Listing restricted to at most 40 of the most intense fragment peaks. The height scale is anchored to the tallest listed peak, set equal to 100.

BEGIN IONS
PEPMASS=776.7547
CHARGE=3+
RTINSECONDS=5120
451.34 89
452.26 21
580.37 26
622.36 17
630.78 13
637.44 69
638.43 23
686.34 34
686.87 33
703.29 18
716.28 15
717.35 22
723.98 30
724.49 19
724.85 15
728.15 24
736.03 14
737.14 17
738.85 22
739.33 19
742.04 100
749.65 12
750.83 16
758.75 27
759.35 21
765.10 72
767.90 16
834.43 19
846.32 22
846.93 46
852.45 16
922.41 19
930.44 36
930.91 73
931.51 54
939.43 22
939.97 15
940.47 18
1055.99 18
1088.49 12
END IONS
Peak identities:
m/z 451.34: y1+
m/z 452.26: y1+ M+1
m/z 580.37: b9++
m/z 630.78: b10++
m/z 637.44: y2+
m/z 638.43: y2+ M+1
m/z 686.34: b11-H2O++
m/z 738.85: b12++
m/z 742.04: y11++
m/z 834.43: y14++ or y5-H2O+
m/z 846.93: b15++
m/z 852.45: y5+
m/z 930.44: b16-H2O++
m/z 939.43: y6+ or b16++
m/z 1088.49: b8+
Assignment: [TMTpro]-IWGAGGELATESGGTWK[TMTpro] (near certain)
Modified residues: a TMTpro tag on the N-terminus and a TMTpro tag on K17 | Calculated monoisotopic mass: 2327.2407 Da | Explained intensity: 47% | Bond coverage: 7 of 16 | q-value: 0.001 | Precursor neutral mass: 2327.242 Da | Termini: one end was not made by the enzyme

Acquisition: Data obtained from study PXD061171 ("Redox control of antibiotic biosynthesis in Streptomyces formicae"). Sample from Streptomyces formicae. Recorded for this sample: material: whole-cell biomass; medium: SFM agar; time: 5 days growth. Protein digestion was performed with trypsin. Fragmentation by CID; spectra measured on Orbitrap Eclipse. Fragments were measured at unit resolution, so match them within 0.5 m/z.